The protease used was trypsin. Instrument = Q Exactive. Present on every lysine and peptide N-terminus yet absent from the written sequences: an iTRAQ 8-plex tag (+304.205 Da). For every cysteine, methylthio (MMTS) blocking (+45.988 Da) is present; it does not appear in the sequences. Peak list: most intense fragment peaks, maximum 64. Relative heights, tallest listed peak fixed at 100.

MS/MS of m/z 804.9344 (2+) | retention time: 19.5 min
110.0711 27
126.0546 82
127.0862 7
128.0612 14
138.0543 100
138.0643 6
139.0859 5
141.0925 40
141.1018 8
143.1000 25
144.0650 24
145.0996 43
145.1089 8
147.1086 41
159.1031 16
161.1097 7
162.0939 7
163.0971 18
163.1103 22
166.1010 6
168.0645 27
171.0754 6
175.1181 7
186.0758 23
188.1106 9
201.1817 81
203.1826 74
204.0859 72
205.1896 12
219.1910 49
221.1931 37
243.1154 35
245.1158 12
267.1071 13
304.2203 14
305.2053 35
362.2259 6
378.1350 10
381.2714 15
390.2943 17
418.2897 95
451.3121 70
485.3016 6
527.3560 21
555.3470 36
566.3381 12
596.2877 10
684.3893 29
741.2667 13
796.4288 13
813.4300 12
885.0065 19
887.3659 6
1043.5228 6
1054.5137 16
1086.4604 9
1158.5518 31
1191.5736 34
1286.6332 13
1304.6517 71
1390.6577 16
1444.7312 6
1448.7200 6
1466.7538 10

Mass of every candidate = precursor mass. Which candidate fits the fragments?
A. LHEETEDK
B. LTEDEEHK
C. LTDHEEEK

Answer A: LHEETEDK. Matched b and y ion counts: 12 for A, 5 for B and 5 for C.

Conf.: 99%
Fragment annotation:
- immonium H, 110.07
- a1, 390.29
- b1, 418.29
- y1, 451.31
- a2, 527.36
- b2, 555.35
- y2, 566.34
- y7 2+, 596.29
- b3, 684.39
- y4, 796.43
- b4, 813.43
- b6, 1043.52
- y6, 1054.51
- b7, 1158.55
- y7, 1191.57